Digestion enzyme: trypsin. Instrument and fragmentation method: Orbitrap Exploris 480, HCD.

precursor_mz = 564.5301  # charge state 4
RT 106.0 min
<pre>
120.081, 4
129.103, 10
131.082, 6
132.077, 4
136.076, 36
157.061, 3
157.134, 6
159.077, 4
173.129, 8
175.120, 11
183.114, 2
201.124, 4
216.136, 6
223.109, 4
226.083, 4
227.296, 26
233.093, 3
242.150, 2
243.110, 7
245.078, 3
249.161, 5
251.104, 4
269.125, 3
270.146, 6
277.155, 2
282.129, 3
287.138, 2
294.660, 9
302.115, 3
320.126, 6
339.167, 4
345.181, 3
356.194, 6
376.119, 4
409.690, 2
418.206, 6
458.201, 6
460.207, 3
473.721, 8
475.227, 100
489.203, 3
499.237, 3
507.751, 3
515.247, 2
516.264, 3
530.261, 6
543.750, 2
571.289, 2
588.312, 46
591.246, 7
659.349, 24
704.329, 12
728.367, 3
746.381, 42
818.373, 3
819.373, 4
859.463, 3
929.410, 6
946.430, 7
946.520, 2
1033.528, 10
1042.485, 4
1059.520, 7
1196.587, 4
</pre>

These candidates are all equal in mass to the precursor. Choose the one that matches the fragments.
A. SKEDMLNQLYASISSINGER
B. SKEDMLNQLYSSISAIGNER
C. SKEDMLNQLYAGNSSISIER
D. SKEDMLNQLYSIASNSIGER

SKEDMLNQLYSSISAIGNER, option B.

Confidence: 99%
Peak annotations: 175.12 y1; 418.21 y3; 475.23 y4; 588.31 y5; 294.66 y5++; 659.35 y6; 746.38 y7; 859.46 y8; 1033.53 y10; 1196.59 y11; 216.14 b2; 345.18 b3; 460.21 b4; 591.25 b5; 704.33 b6; 818.37 b7; 409.69 b7++; 946.43 b8; 473.72 b8++; 1059.52 b9; 530.26 b9++; 287.14 y2-NH3; 458.20 y4-NH3; 571.29 y5-NH3; 728.37 y7-H2O; 929.41 b8-NH3; 1042.49 b9-NH3; 131.08 int SA-CO; 159.08 int SA; 173.13 int SI-CO; 183.11 int SI-H2O; 201.12 int SI; 223.11 int YS-CO; 233.09 int YS-H2O; 242.15 int QL; 243.11 int NQ; 245.08 int ED; 249.16 int LY-CO; 251.10 int YS; 277.16 int LY; 356.19 int LNQ; 376.12 int EDM; 489.20 int EDML; 136.08 Y immonium